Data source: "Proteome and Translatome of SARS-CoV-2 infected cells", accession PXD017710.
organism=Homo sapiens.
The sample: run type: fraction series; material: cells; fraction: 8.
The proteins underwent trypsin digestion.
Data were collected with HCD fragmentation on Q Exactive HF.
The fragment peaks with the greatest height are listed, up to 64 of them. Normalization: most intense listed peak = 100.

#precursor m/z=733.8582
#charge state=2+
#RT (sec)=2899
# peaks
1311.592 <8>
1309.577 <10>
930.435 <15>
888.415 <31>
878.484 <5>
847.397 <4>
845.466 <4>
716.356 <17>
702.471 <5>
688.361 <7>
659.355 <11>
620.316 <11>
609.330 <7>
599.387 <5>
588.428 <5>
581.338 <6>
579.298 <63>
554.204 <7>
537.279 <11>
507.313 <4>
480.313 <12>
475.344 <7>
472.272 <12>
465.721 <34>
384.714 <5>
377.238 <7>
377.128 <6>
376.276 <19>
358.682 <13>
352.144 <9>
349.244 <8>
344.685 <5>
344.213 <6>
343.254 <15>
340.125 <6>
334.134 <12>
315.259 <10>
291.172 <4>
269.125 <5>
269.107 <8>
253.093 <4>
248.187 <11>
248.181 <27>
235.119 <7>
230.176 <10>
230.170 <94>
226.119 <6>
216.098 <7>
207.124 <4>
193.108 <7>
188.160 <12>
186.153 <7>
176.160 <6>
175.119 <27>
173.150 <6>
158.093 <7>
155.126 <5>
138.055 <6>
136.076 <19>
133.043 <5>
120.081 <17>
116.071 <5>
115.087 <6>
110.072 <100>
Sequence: (tmt)-FSDHMT(-h2o)FSQR
Probability correct: 85%
Modifications: a TMT 6/10/11-plex tag on the N-terminus and dehydration on T6
Formula: C62[13C]4H96N17[15N]O18S
Error: +2.9 ppm
Share of listed intensity explained: 59%
Backbone bonds with an ion: 6 of 9
From protein: UDP-glucuronosyltransferase 1A6 (UGT1A6, P19224)
Residues: 199-208
Organism: Homo sapiens
Observed mass: 1465.702 Da
Order taken from the database: S2-D3, F7-Q9
Labelled peaks:
immonium H: 110.072
immonium F: 120.081
y1-NH3+: 158.093
y1+: 175.119
int. SQ: 216.098
whole tag: 230.170
int. DH: 253.093
int. HM: 269.107
int. HMT(-h2o)-H2O: 334.134
int. SDH: 340.125
a1+: 349.244
int. HMT(-h2o): 352.144
b1+: 377.238
b6++: 465.721
y4+: 537.279
b3+: 579.298
y5+: 620.316
a4+: 688.361
b4+: 716.356
b5+: 847.397
y7+: 888.415
b6+: 930.435